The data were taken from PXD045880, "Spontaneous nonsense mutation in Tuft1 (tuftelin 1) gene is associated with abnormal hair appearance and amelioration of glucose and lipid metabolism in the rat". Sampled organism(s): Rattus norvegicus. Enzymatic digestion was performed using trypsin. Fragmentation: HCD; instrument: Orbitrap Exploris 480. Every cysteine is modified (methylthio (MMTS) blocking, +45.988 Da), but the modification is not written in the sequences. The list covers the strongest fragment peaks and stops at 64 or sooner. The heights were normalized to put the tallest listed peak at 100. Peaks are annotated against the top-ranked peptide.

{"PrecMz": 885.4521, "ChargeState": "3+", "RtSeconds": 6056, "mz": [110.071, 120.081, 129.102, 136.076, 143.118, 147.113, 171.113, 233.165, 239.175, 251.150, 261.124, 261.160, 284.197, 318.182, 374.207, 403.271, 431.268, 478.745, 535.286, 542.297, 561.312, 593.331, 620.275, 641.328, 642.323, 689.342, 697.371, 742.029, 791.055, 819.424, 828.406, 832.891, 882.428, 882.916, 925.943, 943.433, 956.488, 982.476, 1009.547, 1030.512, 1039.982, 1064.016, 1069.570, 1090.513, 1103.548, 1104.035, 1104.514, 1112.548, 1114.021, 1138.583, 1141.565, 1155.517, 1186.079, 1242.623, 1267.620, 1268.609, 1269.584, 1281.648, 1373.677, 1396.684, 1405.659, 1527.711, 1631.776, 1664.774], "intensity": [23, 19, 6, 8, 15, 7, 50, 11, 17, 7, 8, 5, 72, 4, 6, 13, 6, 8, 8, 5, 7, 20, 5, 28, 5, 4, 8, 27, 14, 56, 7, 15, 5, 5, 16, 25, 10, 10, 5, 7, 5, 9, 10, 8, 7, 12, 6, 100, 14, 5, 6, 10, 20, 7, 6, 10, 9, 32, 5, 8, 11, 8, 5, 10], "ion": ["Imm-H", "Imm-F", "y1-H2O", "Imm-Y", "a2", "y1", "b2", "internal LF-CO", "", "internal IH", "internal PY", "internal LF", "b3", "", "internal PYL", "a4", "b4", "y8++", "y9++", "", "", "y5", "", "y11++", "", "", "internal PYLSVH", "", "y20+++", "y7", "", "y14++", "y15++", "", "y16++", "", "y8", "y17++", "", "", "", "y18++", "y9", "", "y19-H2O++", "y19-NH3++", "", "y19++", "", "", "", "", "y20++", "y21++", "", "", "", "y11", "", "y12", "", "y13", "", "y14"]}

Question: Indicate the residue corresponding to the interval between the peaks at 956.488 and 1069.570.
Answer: The residue matching the gap of 113.082 is leucine or isoleucine (L/I), residue mass 113.084.

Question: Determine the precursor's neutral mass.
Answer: Multiplying (m/z − 1.00728) by 3 gives a neutral mass of 2653.334 Da.

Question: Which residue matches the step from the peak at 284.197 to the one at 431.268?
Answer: Taking the difference yields 147.071, in agreement with phenylalanine (F), residue mass 147.068.

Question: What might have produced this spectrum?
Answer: VALFPYLSVHMDPDIHPEPTTFK [99%]